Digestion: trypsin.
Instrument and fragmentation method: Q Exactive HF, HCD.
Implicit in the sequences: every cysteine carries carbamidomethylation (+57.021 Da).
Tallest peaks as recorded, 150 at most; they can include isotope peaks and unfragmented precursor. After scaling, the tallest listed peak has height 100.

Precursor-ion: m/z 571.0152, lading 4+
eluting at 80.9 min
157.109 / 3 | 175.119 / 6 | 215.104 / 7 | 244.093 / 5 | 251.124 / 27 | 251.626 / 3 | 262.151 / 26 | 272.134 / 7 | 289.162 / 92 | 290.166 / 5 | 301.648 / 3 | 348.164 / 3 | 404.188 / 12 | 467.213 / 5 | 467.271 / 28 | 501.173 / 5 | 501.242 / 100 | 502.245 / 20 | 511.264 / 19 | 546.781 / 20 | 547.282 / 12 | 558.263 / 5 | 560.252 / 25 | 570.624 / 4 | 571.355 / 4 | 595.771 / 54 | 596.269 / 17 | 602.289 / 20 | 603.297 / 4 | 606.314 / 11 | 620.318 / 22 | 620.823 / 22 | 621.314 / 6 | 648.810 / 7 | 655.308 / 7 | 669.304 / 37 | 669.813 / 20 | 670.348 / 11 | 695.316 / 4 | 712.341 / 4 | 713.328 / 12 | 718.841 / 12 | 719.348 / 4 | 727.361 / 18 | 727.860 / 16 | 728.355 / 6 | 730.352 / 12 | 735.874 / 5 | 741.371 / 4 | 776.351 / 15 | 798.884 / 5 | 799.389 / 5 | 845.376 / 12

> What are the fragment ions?
y1-18 at 157.109; y1 at 175.119; internal VD at 215.104; internal DQ at 244.093; y4^2+ at 251.124; y4^2+ iso1 at 251.626; y2-17 at 272.134; y2 at 289.162; y2 iso1 at 290.166; y5^2+ at 301.648; y3 at 404.188; b4-98 at 467.271; y4 at 501.242; y4 iso1 at 502.245; b9-98^2+ at 511.264; b10-98^2+ at 546.781; b10-98^2+ iso1 at 547.282; b9^2+ at 560.252; b10^2+ at 595.771; b10^2+ iso1 at 596.269; y5 at 602.289; y5 iso1 at 603.297; b11-98^2+ at 620.318; b11-98^2+ iso1 at 620.823; b11^2+ at 669.304; y6-18 at 712.341; y6-17 at 713.328; b12^2+ at 718.841; b12^2+ iso1 at 719.348; b13-98^2+ at 727.361; b13-98^2+ iso1 at 727.860; b13-98^2+ iso2 at 728.355; y6 at 730.352; b13^2+ at 776.351; y7 at 845.376

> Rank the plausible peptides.
RQIS(ph)PDRADAFVDQTPDNR, 99%

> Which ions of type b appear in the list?
b9, b10, b11, b12 and b13.

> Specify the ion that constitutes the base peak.
The peak at m/z 501.242 comes from y4, that is, the last 4 residues (PDNR), charge 1+.

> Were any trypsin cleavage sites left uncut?
2, after R1 and R7.